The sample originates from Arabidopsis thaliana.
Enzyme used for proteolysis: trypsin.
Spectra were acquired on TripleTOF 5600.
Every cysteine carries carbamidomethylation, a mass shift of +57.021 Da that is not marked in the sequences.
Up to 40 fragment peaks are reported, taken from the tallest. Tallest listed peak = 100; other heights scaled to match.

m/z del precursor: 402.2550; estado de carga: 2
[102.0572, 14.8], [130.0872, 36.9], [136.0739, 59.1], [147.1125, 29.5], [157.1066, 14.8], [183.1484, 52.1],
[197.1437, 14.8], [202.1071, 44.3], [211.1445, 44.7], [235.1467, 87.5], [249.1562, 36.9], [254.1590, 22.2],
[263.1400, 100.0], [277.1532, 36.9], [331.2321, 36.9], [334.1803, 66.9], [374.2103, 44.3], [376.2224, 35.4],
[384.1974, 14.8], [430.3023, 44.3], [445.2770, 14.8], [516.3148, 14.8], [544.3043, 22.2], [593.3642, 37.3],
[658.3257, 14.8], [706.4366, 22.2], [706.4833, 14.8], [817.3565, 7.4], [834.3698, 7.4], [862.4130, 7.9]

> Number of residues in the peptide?
Number of residues: 7.

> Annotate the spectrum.
y1-NH3 130.09; immonium Y 136.07; y1 147.11; a2 183.15; b2 211.14; int YV 263.14; int IY 277.15; y3 331.23; b3 374.21; int IYV 376.22; y4 430.30; a5 516.31; b5 544.30; y5 593.36; y6 706.44

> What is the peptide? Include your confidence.
PIYVAIK (almost certain)

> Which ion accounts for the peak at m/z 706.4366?
It is y6 at m/z 706.4366: the last 6 residues (IYVAIK), charge 1+.

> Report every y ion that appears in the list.
y1, y3, y4, y5 and y6.

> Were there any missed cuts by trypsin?
Zero.